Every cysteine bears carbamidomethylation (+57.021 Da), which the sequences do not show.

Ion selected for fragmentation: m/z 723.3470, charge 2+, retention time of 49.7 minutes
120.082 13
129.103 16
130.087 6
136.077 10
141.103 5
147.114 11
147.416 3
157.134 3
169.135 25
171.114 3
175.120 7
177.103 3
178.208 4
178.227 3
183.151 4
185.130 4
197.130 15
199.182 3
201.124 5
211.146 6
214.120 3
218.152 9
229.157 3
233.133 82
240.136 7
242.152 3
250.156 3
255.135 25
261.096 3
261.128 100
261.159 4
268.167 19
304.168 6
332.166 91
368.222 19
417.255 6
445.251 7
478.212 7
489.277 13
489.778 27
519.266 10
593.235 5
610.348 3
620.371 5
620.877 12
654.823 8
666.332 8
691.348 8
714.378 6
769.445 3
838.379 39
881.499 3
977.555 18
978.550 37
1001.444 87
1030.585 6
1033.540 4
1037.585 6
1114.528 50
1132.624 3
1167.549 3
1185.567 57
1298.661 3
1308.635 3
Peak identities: 147.114 y1 +K | 218.152 y2 +A | 519.266 y5 +D(-18.01)GF | 666.332 y6 +F | 838.379 y8 +DG | 1001.444 y9 +Y | 1114.528 y10 +I | 1185.567 y11 +A | 1298.661 y12 +L | 261.128 b2 +M(+15.99)L | 332.166 b3 +A | 445.251 b4 +I | 129.103 y1-18 | 130.087 y1-17 | 201.124 y2-17 | 1167.549 y11-18 | 197.130 b2-64 | 268.167 b3-64 | 233.133 a2 | 304.168 a3 | 417.255 a4 | 691.348 prec-64^2+ | 157.134 internal LA-28 | 185.130 internal LA | 120.082 imm(F) | 136.077 imm(Y)
Possible identities: {"M(+15.99)LAIYDGFD(-18.01)GFAK": "probable"}
Mods: oxidation on M1 and dehydration on D9
Chemical formula: C68H96N14O19S
Backbone bonds with an ion: 9 of 12
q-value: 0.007
Order not fixed by the main ion series: D6-G7, D9-F11

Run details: The sample: run type: standard; material: synthetic tryptic peptide pool. Instrument: Orbitrap Fusion ETD (fragmentation by HCD). The sample consists of synthetic peptides.